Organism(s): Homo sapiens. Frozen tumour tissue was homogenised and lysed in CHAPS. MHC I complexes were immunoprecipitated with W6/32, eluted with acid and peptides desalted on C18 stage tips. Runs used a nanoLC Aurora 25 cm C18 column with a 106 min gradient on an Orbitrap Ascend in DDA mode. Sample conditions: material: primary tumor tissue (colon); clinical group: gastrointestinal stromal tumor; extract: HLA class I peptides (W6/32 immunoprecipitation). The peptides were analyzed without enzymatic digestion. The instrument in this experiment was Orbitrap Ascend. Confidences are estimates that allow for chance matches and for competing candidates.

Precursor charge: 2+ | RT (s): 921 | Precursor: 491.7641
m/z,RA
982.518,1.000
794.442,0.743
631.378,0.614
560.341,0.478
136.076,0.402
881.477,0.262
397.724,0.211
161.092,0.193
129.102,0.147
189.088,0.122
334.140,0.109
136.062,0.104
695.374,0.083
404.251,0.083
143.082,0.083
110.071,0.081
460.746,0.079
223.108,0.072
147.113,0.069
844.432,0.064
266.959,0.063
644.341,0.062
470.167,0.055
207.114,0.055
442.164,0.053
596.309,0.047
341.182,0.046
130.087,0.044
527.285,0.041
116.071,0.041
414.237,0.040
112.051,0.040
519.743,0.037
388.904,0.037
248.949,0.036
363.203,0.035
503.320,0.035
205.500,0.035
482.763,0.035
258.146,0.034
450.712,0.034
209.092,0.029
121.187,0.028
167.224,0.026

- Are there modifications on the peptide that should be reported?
  No, there is none to report.

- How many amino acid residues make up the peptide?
  It contains 9 residues.

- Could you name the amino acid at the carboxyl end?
  K = lysine.

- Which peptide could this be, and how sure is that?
  TSYAGVKEK
Confidence in the match: 99%
Other contenders: none

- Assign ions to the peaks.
  y1 (147.113), y3 (404.251), y4 (503.320), y5 (560.341), y6 (631.378), y7 (794.442), y7^2 (397.724), y8 (881.477), b2 (189.088), y1-18 (129.102), y1-17 (130.087), y2-18 (258.146), b3-18 (334.140), a2 (161.092), prec-18^2 (482.763), prec (982.518), internal GVKE (414.237), imm. Y (136.076)

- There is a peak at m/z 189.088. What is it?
  m/z 189.088 is labelled b2, which refers to the first 2 residues (TS), charge 1+.

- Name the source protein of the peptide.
  Ectonucleoside triphosphate diphosphohydrolase 1 (ENTPD1, P49961), residues 399 to 407.